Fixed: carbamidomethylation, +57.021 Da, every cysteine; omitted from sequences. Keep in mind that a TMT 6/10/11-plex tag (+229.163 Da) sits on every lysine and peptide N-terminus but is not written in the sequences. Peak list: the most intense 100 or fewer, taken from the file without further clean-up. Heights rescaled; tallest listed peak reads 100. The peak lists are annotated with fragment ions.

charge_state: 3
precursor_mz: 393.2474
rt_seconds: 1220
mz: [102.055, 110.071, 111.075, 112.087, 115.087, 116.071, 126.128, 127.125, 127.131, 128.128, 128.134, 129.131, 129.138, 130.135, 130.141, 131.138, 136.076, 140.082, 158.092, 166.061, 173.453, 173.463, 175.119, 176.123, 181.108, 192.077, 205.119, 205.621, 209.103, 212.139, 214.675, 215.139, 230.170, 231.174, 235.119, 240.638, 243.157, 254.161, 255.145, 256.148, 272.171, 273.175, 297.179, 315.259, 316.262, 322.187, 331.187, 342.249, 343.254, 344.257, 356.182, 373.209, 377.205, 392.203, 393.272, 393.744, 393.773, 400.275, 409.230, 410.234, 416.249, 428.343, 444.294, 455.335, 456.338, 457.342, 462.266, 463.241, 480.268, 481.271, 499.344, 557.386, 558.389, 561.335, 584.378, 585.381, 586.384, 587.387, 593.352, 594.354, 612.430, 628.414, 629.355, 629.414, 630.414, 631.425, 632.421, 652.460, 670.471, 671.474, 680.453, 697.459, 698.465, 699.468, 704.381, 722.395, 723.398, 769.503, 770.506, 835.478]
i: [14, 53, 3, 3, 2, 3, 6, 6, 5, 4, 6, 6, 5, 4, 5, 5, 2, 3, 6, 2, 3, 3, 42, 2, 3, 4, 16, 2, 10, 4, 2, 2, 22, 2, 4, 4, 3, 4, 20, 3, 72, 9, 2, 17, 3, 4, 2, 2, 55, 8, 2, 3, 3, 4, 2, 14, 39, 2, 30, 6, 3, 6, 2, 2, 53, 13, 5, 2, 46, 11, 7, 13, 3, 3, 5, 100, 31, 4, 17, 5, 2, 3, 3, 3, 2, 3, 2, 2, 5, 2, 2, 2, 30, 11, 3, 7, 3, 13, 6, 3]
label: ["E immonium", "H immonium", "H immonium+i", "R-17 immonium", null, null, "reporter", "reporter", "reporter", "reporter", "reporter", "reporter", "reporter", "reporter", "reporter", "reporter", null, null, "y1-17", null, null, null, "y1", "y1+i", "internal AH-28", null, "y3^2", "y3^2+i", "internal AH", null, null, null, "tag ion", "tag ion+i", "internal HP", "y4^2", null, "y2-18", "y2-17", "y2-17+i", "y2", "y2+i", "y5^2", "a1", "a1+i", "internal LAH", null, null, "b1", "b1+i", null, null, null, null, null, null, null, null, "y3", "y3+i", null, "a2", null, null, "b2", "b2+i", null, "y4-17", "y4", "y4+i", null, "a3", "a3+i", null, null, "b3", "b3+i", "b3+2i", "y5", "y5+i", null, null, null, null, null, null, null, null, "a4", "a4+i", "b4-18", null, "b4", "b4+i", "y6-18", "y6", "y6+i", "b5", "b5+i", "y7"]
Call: IIELAHPR - very high, 99%
Modifications: only the fixed ones
Molecular formula: C51[13C]4H93N14[15N]O13
Theoretical neutral mass: 1176.7182 Da
Precursor mass error: +1.9 ppm
Matched intensity: 85%
Bonds covered: 7 of 7
Organism: Homo sapiens
Observed mass: 1176.720 Da
Order not shown by the fragments: none

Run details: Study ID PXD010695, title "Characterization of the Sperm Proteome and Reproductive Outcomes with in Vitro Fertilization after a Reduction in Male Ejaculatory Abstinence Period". Derived from Homo sapiens. Conditions of this sample: material: sperm from semen; clinical group: normal. Proteolysis was carried out with trypsin. Setup: Orbitrap Fusion, HCD.